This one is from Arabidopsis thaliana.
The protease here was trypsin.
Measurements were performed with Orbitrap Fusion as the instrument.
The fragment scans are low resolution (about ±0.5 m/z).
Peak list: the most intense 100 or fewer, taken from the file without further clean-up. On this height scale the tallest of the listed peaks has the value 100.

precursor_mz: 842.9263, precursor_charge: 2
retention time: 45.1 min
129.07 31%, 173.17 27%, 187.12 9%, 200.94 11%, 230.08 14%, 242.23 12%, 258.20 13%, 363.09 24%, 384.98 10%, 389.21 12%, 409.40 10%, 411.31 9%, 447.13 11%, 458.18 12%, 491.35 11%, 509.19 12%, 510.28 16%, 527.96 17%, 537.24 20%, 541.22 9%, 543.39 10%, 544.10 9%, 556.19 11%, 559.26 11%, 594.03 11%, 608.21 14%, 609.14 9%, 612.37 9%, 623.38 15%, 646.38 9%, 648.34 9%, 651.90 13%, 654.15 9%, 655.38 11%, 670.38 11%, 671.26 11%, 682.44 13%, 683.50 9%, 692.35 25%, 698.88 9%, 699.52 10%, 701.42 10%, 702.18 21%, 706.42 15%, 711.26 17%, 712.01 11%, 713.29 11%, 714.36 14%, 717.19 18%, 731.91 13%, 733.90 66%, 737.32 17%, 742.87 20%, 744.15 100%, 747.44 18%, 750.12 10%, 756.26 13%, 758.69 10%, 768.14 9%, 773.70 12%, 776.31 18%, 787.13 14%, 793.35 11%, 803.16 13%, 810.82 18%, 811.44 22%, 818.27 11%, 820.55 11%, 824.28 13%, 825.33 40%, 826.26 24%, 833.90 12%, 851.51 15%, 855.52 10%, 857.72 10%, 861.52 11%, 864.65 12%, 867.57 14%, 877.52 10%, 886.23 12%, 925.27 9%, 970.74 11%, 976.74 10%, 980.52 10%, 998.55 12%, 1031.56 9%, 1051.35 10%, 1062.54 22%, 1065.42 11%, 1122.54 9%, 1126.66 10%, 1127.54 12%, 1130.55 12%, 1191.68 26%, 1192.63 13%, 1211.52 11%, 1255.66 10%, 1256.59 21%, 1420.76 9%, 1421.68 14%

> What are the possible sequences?
TVTKEM(ox)LENLFSEK - 99%

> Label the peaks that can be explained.
- 733.90: y(12)-H2O++
- 129.07: y(1)-H2O
- 173.17: a(2)
- 692.35: y(11)++
- 363.09: y(3)
- 1062.54: b(9)
- 742.87: y(12)++
- 737.32: y(6)
- 510.28: y(4)
- 706.42: b(6)
- 623.38: y(5)
- 258.20: y(2)-H2O
- 833.90: precursor-H2O++
- 559.26: b(5)
- 1255.66: y(10)
- 1126.66: y(9)
- 541.22: b(5)-H2O

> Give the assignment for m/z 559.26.
That peak, m/z 559.26, is b(5): the first 5 residues (TVTKE), charge 1+.

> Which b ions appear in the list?
b5, b6 and b9.

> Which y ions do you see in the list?
y3, y4, y5, y6, y9, y10, y11 and y12.

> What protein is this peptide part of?
Small ribosomal subunit protein cS22 (PSRP2, Q8VYM4), residues 187 to 200 (other genes whose proteins hold it: 2).